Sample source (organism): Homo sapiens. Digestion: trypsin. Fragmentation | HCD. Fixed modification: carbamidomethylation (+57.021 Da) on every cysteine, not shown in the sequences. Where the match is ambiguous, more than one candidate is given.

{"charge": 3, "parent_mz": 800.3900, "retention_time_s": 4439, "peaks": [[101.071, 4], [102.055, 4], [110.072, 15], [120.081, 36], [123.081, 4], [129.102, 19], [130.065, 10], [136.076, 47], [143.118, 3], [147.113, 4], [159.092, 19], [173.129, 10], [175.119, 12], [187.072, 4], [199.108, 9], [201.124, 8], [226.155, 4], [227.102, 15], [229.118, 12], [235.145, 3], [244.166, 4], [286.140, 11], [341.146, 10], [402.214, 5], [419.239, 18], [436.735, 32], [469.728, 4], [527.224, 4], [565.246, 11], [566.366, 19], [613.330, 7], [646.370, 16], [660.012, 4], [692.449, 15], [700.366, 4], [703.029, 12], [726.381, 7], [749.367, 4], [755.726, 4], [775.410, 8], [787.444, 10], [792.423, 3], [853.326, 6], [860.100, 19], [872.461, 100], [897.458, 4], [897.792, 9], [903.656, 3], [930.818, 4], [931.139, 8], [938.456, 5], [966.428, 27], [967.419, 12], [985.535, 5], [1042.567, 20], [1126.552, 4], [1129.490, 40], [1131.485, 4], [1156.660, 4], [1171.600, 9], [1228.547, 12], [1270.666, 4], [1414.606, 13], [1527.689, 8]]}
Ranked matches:
1) [Acetyl]-FEAHPNDLYVEGLPENIPFR (fairly high)
Theoretical neutral mass: 2398.1594 Da
Mass error: -4.7 ppm
Measured neutral mass: 2398.148 Da
Stretches of unproven order: F1-H4, P5-L8, N16-I17, P18-F19
What each peak is:
102.055,imm E
110.072,imm H
120.081,imm F
136.076,imm Y
175.119,y1
187.072,internal EG
199.108,internal PE-CO
201.124,internal DL-CO
227.102,internal PE
229.118,internal DL
286.140,internal VEG
341.146,internal PEN
402.214,y3-NH3
419.239,y3
436.735,y7^2
527.224,b4
565.246,b9^2
646.370,y5
775.410,y6
872.461,y7
966.428,b8
985.535,y8
1042.567,y9
1129.490,b9
1171.600,y10
1228.547,b10
1270.666,y11
1414.606,b12
1527.689,b13